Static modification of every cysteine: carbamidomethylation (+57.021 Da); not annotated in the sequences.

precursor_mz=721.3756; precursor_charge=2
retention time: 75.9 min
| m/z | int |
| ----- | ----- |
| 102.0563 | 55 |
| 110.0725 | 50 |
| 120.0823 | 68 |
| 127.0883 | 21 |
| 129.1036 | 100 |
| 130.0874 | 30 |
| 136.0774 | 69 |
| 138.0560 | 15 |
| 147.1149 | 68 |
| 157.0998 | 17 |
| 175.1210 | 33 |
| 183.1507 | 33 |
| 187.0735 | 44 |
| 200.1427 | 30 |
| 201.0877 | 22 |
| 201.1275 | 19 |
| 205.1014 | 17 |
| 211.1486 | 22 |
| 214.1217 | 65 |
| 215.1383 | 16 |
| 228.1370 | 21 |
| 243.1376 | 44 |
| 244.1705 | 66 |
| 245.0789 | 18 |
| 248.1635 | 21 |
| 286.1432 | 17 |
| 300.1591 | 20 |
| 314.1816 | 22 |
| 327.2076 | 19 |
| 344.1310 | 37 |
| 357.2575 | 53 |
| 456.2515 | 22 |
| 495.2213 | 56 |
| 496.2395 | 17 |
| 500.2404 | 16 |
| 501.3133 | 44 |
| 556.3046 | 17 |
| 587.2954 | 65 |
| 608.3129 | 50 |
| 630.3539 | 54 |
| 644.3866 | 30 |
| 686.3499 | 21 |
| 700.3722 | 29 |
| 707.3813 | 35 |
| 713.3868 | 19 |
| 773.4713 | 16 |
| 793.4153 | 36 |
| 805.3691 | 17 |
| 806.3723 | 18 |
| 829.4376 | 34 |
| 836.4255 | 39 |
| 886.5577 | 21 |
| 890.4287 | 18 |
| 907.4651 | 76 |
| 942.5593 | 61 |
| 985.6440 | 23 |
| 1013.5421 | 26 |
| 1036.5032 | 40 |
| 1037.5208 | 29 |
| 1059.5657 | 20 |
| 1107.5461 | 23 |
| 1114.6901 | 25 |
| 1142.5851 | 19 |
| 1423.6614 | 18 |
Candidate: GEIEAIELPMDPK
Est. probability: 0.90
Alternative assignments: nothing close
Elemental formula: C63H104N14O22S
Calculated monoisotopic mass: 1440.7170 Da
Intensity explained: 25%
Cleavages seen: 8 of 12
Source protein: Heterogeneous nuclear ribonucleoprotein A/B (HNRNPAB, Q99729)
Residues: 178-190
Species: Homo sapiens
Observed mass: 1440.737 Da
Order taken from the database: G1-E2, I6-E7, P9-D11
Annotated peaks:
147.1149,y1
244.1705,y2
587.2954,y5
700.3722,y6
1013.5421,y9
1142.5851,y10
187.0735,b2
300.1591,b3
500.2404,b5
129.1036,y1-H2O
130.0874,y1-NH3
102.0563,imm(E)

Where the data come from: The sample was obtained from Homo sapiens. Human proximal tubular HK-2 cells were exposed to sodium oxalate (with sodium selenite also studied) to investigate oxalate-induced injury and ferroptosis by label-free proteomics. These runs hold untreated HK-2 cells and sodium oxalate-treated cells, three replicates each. The proteins had been digested by trypsin. For these measurements the instrument was Q Exactive and fragmentation was done by HCD.